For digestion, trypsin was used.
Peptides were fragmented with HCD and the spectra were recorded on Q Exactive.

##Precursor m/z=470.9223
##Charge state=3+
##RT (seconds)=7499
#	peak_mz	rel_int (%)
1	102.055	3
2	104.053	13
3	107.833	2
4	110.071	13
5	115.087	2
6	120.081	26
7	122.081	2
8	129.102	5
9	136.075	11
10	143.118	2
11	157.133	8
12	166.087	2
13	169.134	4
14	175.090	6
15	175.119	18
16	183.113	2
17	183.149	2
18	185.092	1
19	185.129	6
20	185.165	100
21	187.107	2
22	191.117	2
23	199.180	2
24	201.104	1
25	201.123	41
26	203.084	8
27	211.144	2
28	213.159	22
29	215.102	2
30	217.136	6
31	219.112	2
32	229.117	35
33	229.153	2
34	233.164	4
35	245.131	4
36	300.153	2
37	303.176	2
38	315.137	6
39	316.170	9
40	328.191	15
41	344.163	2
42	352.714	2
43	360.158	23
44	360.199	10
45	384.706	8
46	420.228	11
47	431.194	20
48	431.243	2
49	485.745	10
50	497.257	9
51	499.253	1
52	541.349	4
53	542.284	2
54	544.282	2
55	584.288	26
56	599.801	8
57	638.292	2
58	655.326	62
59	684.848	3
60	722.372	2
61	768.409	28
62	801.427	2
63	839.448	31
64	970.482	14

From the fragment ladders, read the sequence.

Converting the precursor at m/z 470.9223 (3+) to neutral mass gives 1409.745 Da.

From the C-terminus, the y series, with water plus one proton (19.018) as its origin:
y1 175.119: +156.101 = R
y2 303.176: +128.057 = Q
y3 360.199: +57.023 = G
y4 497.257: +137.058 = H
y5 584.288: +87.031 = S
y6 655.326: +71.038 = A
y7 768.409: +113.083 = L/I
y8 839.448: +71.039 = A
y9 970.482: +131.034 = M
Taking the last y ion from MH+ leaves 440.27 = residues left unassigned

Putting the steps together: [gap 440.27]MALASHGQR. This is not a full sequence. L stands for leucine or isoleucine, which have the same mass.

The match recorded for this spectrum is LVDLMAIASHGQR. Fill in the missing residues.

- LVDL: calculated 440.263, observed 440.27
The whole peptide comes to 1409.745 Da, against 1409.745 measured.

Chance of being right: 99%
Labelled peaks: 185.165 a2, 655.326 y6, 201.123 int DL-CO, 229.117 int DL, 839.448 y8, 768.409 y7, 584.288 y5, 360.158 int DLM, 213.159 b2, 431.194 int DLMA, 175.119 y1, 970.482 y9, 104.053 immonium M, 110.071 immonium H, 420.228 y8++, 360.199 y3, 485.745 y9++, 497.257 y4, 316.170 int LMA, 157.133 int AI-CO, 203.084 int MA, 384.706 y7++, 599.801 y11++, 185.129 int AI, 217.136 int LM-CO, 175.090 int MA-CO, 245.131 int LM, 303.176 y2, 638.292 y6-NH3, 542.284 y10++, 187.107 int VD-CO, 215.102 int VD